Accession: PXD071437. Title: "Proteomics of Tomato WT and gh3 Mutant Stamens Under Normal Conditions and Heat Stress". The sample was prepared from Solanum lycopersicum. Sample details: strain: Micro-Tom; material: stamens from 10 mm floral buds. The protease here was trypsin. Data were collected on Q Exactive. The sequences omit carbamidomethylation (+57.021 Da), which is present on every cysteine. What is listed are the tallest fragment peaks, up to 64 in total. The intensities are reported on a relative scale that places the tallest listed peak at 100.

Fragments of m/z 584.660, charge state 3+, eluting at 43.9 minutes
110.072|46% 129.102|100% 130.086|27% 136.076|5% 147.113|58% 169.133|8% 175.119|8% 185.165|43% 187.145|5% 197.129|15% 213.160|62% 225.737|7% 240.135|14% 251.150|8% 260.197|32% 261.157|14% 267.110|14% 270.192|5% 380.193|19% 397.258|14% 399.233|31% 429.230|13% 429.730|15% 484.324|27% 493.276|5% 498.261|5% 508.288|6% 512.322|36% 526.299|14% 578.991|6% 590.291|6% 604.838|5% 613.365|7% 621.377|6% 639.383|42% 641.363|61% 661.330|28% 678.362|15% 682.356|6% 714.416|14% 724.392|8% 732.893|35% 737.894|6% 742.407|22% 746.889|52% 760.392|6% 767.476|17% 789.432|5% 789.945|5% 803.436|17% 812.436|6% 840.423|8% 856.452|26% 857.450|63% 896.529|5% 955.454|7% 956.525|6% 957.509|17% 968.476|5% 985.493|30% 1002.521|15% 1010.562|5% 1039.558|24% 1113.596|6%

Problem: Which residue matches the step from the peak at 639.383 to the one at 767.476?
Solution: The interval measures 128.093 and matches lysine (K), residue mass 128.095.

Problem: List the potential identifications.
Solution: RLEIETNEKIEHLK
Confidence in the match: confident

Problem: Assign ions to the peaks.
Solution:
- y1, 147.11
- y2, 260.20
- y3, 397.26
- y4, 526.30
- y5, 639.38
- y6, 767.48
- y7, 896.53
- y8, 1010.56
- b2, 270.19
- b3, 399.23
- b4, 512.32
- b5, 641.36
- b6, 742.41
- b7, 856.45
- b8, 985.49
- b9, 1113.60
- b11++, 678.36
- b12++, 746.89
- b13++, 803.44
- y1-H2O, 129.10
- y1-NH3, 130.09
- y4-H2O, 508.29
- y5-H2O, 621.38
- y12-H2O++, 732.89
- y13-H2O++, 789.43
- b6-H2O, 724.39
- b8-NH3, 968.48
- b10-H2O++, 604.84
- b12-H2O++, 737.89
- a4, 484.32
- a5, 613.37
- a6, 714.42
- parent-NH3+++, 578.99
- int(HL), 251.15
- int(EH), 267.11
- int(IEH), 380.19
- int(IEHL), 493.28
- H immonium, 110.07

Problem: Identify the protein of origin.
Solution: V-type proton ATPase subunit G (LOC101258944, A0A3Q7G327), residues 75 to 88.